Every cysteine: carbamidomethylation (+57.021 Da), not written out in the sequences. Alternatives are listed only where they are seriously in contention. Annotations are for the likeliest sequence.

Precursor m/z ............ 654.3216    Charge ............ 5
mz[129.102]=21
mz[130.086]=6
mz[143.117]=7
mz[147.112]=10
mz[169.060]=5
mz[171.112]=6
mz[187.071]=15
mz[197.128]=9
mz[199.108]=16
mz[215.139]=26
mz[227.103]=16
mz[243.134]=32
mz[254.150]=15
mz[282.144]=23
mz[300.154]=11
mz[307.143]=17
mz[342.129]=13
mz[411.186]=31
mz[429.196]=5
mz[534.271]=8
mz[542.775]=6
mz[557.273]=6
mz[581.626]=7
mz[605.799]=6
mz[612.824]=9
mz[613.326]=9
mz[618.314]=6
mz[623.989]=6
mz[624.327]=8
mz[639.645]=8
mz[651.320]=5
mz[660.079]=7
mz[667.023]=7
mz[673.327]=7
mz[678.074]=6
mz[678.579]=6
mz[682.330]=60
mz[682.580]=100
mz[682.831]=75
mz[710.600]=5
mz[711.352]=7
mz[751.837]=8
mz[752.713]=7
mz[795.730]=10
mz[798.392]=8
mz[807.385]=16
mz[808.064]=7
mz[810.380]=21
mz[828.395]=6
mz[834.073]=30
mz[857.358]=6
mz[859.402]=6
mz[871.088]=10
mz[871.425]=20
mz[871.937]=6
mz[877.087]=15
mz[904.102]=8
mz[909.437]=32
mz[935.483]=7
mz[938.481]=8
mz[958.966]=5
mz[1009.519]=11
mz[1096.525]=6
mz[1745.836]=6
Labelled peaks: 147.112 -> y1; 307.143 -> y2; 534.271 -> y4; 810.380 -> y6; 938.481 -> y7; 1009.519 -> y8; 612.824 -> y10²⁺; 807.385 -> y13²⁺; 871.425 -> y14²⁺; 935.483 -> y15²⁺; 623.989 -> y15³⁺; 752.713 -> y18³⁺; 795.730 -> y19³⁺; 834.073 -> y20³⁺; 877.087 -> y21³⁺; 909.437 -> y22³⁺; 187.071 -> b2; 300.154 -> b3; 429.196 -> b4; 129.102 -> y1-H2O; 130.086 -> y1-NH3; 169.060 -> b2-H2O; 282.144 -> b3-H2O; 411.186 -> b4-H2O; 342.129 -> PED internal; 613.326 -> y10²⁺ iso1; 624.327 -> y15³⁺ iso1
Plausible peptides:
1. EGLELPEDEEEKKKMEESKAKFENLCK | confident
Monoisotopic mass: 3266.5687 Da | Matched intensity: 41% | Backbone bonds with an ion: 18 of 26 | Species: Homo sapiens | Measured neutral mass: 3266.572 Da | Residues the ladder does not order: E1-G2, E10-K12, M15-E17, S18-K19, F22-E23, N24-L25

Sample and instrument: Species sampled: Homo sapiens. Conditions of this sample: clinical group: histologically normal; time: fetal; material: ovary; extract: basic reversed-phase peptide fractionation; method: basic reversed-phase fractionation, LTQ Orbitrap Elite; fraction: 15. The digest was prepared with trypsin. The technique used to fragment the peptides was HCD.